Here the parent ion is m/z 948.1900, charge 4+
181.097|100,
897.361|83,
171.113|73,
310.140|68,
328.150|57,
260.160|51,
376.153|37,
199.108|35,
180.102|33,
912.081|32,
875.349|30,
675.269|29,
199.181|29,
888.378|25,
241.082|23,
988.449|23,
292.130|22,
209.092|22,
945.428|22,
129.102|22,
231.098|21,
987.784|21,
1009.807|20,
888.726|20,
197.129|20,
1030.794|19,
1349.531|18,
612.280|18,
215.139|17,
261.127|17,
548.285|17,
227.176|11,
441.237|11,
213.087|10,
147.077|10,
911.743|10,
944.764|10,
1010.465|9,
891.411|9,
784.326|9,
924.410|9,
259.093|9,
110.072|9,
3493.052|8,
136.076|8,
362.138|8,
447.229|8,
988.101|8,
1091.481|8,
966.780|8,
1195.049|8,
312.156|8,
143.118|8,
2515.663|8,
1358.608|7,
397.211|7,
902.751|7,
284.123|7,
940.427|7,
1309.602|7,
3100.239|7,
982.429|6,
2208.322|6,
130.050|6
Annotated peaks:
147.077,y(2) +GA
260.160,y(3) +I
261.127,b(2) +LM[Oxidation]
376.153,b(3) +D
612.280,b(5) +VH
784.326,b(7) +GD
1349.531,b(12)
675.269,b(12)++
911.743,b(25)+++
944.764,b(26)+++ +V
987.784,b(27)+++ +E
1030.794,b(28)+++ +E
197.129,b(2)-CH4SO
312.156,b(3)-CH4SO
548.285,b(5)-CH4SO
1358.608,b(25)-NH3++
284.123,internal PAD
310.140,internal EPT-H2O
328.150,internal EPT
362.138,internal M[Oxidation]DV
441.237,internal PTEI
110.072,imm. H
136.076,imm. Y
912.081,b(25)+++ iso1
Top candidate: LM[Oxidation]DVHGDYSAEDVGVKVDRPADEM[Oxidation]AVEEPTEIIGA 90%
Modified residues: oxidation on M2 and oxidation on M24
Chemical formula: C160H253N41O61S2
Theoretical neutral mass: 3788.7397 Da
Precursor error: -2.3 ppm
Cleavages seen: 11 of 34
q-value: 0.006
Neutral mass: 3788.731 Da
Order not fixed by the main ion series: L1-M2, V4-H5, G6-D7, Y8-D12, V13-A25, P29-I32, G34-A35

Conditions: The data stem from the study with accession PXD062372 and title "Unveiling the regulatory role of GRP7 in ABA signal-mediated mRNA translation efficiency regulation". Sample organism: Arabidopsis thaliana. Digestion enzyme: trypsin. Peptide fragmentation: HCD.